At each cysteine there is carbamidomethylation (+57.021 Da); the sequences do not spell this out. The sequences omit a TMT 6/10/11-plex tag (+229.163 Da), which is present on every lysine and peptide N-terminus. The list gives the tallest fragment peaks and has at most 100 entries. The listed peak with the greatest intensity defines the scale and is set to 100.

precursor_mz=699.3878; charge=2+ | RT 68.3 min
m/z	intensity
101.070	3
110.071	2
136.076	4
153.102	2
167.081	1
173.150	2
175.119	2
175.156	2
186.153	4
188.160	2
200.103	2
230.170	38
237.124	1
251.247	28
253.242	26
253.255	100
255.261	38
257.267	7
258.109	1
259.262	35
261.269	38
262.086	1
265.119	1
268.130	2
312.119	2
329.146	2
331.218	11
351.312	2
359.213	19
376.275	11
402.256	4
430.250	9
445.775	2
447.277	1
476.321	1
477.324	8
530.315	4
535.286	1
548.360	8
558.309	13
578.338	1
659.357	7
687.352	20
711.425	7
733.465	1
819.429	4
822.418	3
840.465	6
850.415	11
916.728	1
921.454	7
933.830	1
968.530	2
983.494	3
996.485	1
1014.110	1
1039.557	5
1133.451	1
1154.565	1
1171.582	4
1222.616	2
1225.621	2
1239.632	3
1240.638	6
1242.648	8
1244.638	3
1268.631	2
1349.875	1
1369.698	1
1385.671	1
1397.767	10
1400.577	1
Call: EAQEYATK
Estimated confidence: 0.99
Error: +0.5 ppm
Matched intensity: 37%
Bond coverage: 7 of 7
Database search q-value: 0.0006
Source protein: Intraflagellar transport protein 88 homolog (MGAL_10B025693, A0A8B6FP75)
Location: 705-712
Measured neutral mass: 1396.761 Da
Assigned peaks:
ion	m/z
cleaved tag	230.170
b_4	687.352
b_1	359.213
b_3	558.309
y_1	376.275
a_1	331.218
b_5	850.415
prec	1397.767
b_2	430.250
y_2	477.324
y_3	548.360
a_4	659.357
b_6	921.454
y_4	711.425
y_5	840.465
y_7	1039.557
a_2	402.256
imm(Y)	136.076
a_3	530.315
a_5	822.418
imm(Q)	101.070
y_6	968.530
AQE internal	329.146

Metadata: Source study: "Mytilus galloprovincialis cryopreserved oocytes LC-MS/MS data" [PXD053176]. organism=Mytilus galloprovincialis. The sample: material: oocytes; multiplexed conditions: seawater control, DMSO 1.5 M, ethylene glycol 1.5 M, each cryoprotectant with flash freezing or monitored slow freezing; fraction: 2. The protein sample was treated with trypsin for digestion. The data come from LTQ Orbitrap Elite.